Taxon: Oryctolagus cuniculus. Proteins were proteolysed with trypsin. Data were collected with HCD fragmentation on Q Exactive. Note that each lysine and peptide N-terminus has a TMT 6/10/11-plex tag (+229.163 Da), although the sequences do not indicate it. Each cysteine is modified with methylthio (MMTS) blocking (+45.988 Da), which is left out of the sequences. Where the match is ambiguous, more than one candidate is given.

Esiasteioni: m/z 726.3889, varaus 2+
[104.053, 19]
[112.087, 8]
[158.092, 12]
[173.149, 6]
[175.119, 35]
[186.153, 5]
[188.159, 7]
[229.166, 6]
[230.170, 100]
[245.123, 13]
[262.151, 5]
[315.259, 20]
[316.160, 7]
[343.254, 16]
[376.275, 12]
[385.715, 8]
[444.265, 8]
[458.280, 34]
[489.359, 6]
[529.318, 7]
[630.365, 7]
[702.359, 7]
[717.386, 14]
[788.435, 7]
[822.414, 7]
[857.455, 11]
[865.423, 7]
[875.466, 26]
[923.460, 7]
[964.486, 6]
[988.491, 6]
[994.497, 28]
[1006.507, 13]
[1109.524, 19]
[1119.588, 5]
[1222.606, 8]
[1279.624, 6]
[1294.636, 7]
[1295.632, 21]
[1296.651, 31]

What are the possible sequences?
IDATSASMLASR
Conf.: near certain, 99%

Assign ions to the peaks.
104.053 -> imm M; 112.087 -> imm R-NH3; 158.092 -> y1-NH3; 175.119 -> y1; 230.170 -> intact tag; 245.123 -> y2-NH3; 262.151 -> y2; 315.259 -> a1; 316.160 -> y3-NH3; 343.254 -> b1; 458.280 -> b2; 529.318 -> b3; 630.365 -> b4; 788.435 -> b6; 822.414 -> y8; 857.455 -> b7-H2O; 875.466 -> b7; 923.460 -> y9; 988.491 -> b8-H2O; 994.497 -> y10; 1006.507 -> b8; 1109.524 -> y11; 1119.588 -> b9

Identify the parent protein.
Protein disulfide-isomerase (PDIA4, G1SFV1), residues 120 to 131.